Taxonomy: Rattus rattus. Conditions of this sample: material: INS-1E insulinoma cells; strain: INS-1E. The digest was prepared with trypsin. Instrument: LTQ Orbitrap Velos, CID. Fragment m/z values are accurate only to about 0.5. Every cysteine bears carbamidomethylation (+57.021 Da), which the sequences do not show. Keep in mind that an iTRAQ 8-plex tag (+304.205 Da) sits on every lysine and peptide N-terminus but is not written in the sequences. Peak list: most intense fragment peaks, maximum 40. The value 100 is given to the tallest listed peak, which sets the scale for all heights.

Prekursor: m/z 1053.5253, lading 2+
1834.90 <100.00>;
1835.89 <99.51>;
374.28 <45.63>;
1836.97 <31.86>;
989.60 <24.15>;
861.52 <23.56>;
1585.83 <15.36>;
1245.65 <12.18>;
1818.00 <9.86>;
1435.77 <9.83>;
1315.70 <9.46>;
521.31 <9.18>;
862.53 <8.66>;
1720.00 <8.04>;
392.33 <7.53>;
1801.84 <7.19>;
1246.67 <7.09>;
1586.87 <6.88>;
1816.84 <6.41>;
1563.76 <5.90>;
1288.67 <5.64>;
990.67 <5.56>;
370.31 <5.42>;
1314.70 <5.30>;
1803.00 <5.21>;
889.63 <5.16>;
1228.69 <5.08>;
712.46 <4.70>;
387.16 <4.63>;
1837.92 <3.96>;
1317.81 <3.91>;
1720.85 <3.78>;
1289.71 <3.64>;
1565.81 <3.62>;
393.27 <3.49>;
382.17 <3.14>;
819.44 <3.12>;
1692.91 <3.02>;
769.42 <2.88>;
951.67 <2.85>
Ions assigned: 387.16 is y3, 1245.65 is y11, 1585.83 is y14, 392.33 is b1, 521.31 is b2, 861.52 is b5, 989.60 is b6, 1288.67 is b9, 1435.77 is b10, 1563.76 is b11, 1720.00 is b13, 1834.90 is b14, 370.31 is y3-NH3, 1228.69 is y11-NH3, 1816.84 is b14-H2O, 1818.00 is b14-NH3, 862.53 is b5 M+1, 990.67 is b6 M+1, 1246.67 is y11 M+1, 1289.71 is b9 M+1, 1586.87 is y14 M+1, 1720.85 is b13 M+1, 1835.89 is b14 M+1
Shortlist: {"SEPQDQGELFQGVDPR": "99%"}
Modifications: only the fixed ones | Share of listed intensity explained: 73% | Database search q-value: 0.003 | Source protein: Neurosecretory protein VGF (Vgf, P20156) | Position in protein: 66-81 | Observed mass: 2105.036 Da | Specificity: one end was not made by the enzyme